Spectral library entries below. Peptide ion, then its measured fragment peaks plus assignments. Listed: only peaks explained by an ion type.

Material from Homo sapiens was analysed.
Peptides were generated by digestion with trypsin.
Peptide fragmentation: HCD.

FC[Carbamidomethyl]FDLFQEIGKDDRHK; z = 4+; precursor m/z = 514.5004
101.071 [6] (Imm-Q);
110.071 [3] (Imm-H);
120.081 [100] (Imm-F);
129.102 [8] (y1-H2O);
130.087 [4] (y1-NH3);
133.043 [3] (Imm-C(cam));
258.111 [5] (internal-QE);
278.156 [4] (y4++);
280.111 [11] (a2);
308.106 [16] (b2);
423.133 [8] (internal-C[Carbamidomethyl]FD);
428.225 [8] (y7++);
440.279 [3] (y3);
484.767 [10] (y8++);
540.283 [9] (y9-H2O++);
540.774 [6] (y9-NH3++);
549.287 [10] (y9++);
570.202 [16] (b4);
604.314 [7] (y10-H2O++);
604.807 [20] (y10-NH3++);
613.315 [11] (y10++);
670.327 [6] (y5);
683.284 [7] (b5);
686.850 [9] (y11++);
800.909 [7] (y13++);
855.439 [9] (y7)
Certainty: 99%

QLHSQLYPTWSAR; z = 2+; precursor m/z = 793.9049
110.071 [100] (Imm-H);
136.075 [18] (Imm-Y);
175.118 [18] (y1);
214.154 [16] (a2);
224.139 [21] (b2-H2O);
225.098 [23] (internal-HS);
274.120 [18] (internal-WS);
361.196 [16] (b3-H2O);
362.179 [26] (b3-NH3);
379.207 [35] (b3);
466.240 [18] (b4);
577.272 [20] (b5-NH3);
664.326 [25] (y11-H2O++);
673.333 [52] (y11++);
690.354 [20] (b6-NH3);
717.365 [99] (y6);
784.899 [55] (precursor-H2O++);
785.396 [65] (precursor-NH3++);
880.428 [66] (y7);
993.512 [43] (y8);
1121.575 [36] (y9);
1208.601 [84] (y10);
1345.659 [25] (y11)
Certainty: 99%

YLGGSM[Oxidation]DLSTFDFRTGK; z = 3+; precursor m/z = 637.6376
104.053 [7] (Imm-M);
120.081 [15] (Imm-F);
129.103 [20] (y1-H2O);
130.087 [3] (y1-NH3);
136.076 [100] (Imm-Y);
147.113 [4] (y1);
249.160 [80] (a2);
277.155 [11] (b2);
305.182 [4] (y3);
461.283 [4] (y4);
608.352 [12] (y5);
717.338 [4] (y12++);
723.380 [9] (y6);
785.880 [25] (y15-CH4SO++);
789.367 [3] (y14++);
808.873 [3] (y15-H2O++);
817.879 [43] (y15++);
842.422 [4] (y16-CH4SO++);
870.449 [9] (y7);
874.423 [7] (y16++);
971.495 [13] (y8);
1058.529 [21] (y9);
1171.611 [6] (y10);
1286.636 [4] (y11)
Certainty: 99%

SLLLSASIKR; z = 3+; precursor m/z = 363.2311
173.128 [100] (a2);
175.118 [11] (y1);
199.180 [37] (internal-LL-CO);
201.122 [16] (b2);
227.174 [8] (internal-LL);
252.166 [3] (y4++);
287.686 [4] (y5++);
303.214 [2] (y2);
314.207 [2] (b3);
322.198 [2] (y6-H2O++);
331.202 [14] (y6++);
387.744 [10] (y7++);
416.294 [2] (y3);
435.283 [3] (y8-H2O++);
444.289 [2] (y8++);
503.328 [18] (y4);
574.365 [20] (y5);
644.370 [3] (y6-NH3);
661.397 [72] (y6);
774.482 [8] (y7)
Certainty: 99%